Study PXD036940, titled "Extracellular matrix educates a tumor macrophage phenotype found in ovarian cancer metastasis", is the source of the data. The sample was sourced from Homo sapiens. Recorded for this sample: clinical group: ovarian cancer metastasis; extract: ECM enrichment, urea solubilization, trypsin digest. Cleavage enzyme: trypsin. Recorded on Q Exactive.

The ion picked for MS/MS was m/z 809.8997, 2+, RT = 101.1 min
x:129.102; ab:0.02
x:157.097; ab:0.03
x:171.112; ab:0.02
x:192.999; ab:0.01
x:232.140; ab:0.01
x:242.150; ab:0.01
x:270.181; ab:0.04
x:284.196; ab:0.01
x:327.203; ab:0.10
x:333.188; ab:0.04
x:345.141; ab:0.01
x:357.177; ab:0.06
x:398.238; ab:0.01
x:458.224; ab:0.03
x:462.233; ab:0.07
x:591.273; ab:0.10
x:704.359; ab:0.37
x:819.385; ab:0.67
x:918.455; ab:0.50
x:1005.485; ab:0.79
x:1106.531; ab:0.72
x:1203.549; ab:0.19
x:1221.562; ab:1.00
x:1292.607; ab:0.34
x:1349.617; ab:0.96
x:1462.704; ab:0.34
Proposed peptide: (+43.01)-ILGADTSVDLEETGR - fairly high
Modified residues: carbamylation on the N-terminus; Elemental formula: C66H111N19O28; Monoisotopic mass: 1617.7846 Da; Error: +0.2 ppm; Cleavages seen: 13 of 14; From protein: ATP synthase F(1) complex subunit alpha, mitochondrial (ATP5F1A, P25705); Location: 59-73; Taxon: Homo sapiens; Residues the ladder does not order: G14-R15
Fragment ions:
a1 129.102
b1 157.097
internal LG 171.112
y2 232.140
internal LGA 242.150
b2 270.181
b3 327.203
y3 333.188
internal GADT 345.141
internal LGAD 357.177
b4 398.238
y4 462.233
y5 591.273
y6 704.359
y7 819.385
y8 918.455
y9 1005.485
y10 1106.531
y11-H2O 1203.549
y11 1221.562
y12 1292.607
y13 1349.617
y14 1462.704